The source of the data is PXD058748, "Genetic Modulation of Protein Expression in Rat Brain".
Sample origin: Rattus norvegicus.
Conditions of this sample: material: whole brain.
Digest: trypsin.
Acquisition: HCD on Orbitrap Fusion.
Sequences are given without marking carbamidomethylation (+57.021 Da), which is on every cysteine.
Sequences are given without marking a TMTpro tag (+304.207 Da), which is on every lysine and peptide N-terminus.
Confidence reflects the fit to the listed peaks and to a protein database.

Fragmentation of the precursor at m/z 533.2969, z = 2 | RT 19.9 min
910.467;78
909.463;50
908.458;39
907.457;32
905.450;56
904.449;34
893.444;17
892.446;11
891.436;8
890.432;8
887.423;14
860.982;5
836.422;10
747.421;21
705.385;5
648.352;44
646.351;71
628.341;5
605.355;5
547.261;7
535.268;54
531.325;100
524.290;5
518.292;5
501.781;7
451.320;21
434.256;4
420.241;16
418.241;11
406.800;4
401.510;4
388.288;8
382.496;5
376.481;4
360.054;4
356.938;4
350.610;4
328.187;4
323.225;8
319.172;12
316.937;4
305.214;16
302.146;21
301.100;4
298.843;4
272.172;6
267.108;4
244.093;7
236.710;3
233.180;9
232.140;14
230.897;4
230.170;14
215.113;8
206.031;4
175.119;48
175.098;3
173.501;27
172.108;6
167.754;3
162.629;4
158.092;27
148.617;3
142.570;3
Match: DDIVSGR (prob. 99%)
Modifications: only the fixed ones | Formula: C38[13C]7H77N11[15N]2O16 | Theoretical neutral mass: 1064.5787 Da | Mass error: +0.5 ppm | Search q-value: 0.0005 | Precursor neutral mass: 1064.579 Da
Fragment matches:
* 158.092 = y1-NH3
* 175.119 = y1
* 215.113 = y2-NH3
* 232.140 = y2
* 302.146 = y3-NH3
* 305.214 = cleaved tag
* 319.172 = y3
* 328.187 = internal-DIV
* 418.241 = y4
* 420.241 = b1
* 524.290 = prec-H2O^2
* 531.325 = y5
* 535.268 = b2
* 628.341 = y6-H2O
* 646.351 = y6
* 648.352 = b3
* 747.421 = b4